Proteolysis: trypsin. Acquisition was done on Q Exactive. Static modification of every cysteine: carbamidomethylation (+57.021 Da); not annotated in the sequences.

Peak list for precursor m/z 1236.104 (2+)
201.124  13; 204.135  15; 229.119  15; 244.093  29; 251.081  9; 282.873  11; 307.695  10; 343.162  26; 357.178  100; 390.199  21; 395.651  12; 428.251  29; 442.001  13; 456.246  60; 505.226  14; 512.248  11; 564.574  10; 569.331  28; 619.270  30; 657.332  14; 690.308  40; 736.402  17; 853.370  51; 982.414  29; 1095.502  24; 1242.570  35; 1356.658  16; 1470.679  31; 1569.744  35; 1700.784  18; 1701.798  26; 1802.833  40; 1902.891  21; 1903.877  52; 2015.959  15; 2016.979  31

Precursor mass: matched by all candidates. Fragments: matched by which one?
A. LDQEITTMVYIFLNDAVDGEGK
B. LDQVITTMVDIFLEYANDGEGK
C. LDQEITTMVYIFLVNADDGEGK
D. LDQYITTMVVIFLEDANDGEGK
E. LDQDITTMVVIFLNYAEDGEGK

B, which is LDQVITTMVDIFLEYANDGEGK. Matched b and y ion counts: 5 for A, 18 for B, 5 for C, 7 for D and 8 for E.

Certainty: 99%
Fragment matches: 201.124 a2, 204.135 y2, 229.119 b2, 244.093 internal-DQ, 343.162 internal-DQV, 357.178 b3, 390.199 y4, 428.251 a4, 456.246 b4, 505.226 y5, 569.331 b5, 619.270 y6, 690.308 y7, 853.370 y8, 982.414 y9, 1095.502 y10, 1242.570 y11, 1470.679 y13, 1569.744 y14, 1700.784 y15, 1701.798 y15 13C, 1902.891 y17, 2015.959 y18, 2016.979 y18 13C